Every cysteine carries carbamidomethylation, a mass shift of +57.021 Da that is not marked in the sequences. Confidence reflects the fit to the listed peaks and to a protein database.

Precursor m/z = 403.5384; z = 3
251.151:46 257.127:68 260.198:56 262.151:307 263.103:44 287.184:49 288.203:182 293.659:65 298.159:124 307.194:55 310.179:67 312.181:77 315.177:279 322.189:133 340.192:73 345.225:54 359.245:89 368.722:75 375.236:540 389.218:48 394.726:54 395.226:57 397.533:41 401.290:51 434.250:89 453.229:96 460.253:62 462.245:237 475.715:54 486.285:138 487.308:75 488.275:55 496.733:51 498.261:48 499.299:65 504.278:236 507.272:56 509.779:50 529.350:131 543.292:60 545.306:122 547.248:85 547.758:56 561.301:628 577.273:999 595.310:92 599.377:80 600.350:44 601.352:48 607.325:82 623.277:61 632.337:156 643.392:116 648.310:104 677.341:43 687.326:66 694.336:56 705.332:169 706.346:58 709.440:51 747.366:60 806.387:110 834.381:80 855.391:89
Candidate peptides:
#1 RSAFDAGELSR - 99%
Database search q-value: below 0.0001; Protein match: Peptidase, M16 (Pitrilysin) family (MXAN_1141, Q1DD72); Species: Myxococcus xanthus; Order taken from the database: R1-A3, S10-R11
Interpreted peaks: 577.273 b5+, 561.301 y5+, 375.236 y3+, 262.151 y2+, 315.177 b3+, 462.245 b4+, 504.278 y4+, 705.332 b7+, 632.337 y6+, 648.310 b6+, 434.250 a4+, 834.381 b8+, 687.326 b7-H2O+, 747.366 y7+, 543.292 y5-H2O+, 287.184 a3+, 263.103 int(FD), 677.341 a7+, 397.533 precursor-H2O+++

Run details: The analysed material came from Myxococcus xanthus DK 1622. The sample: strain: DK1622 background; material: cells. Protease: trypsin. Fragmentation: HCD; instrument: Orbitrap Exploris 480.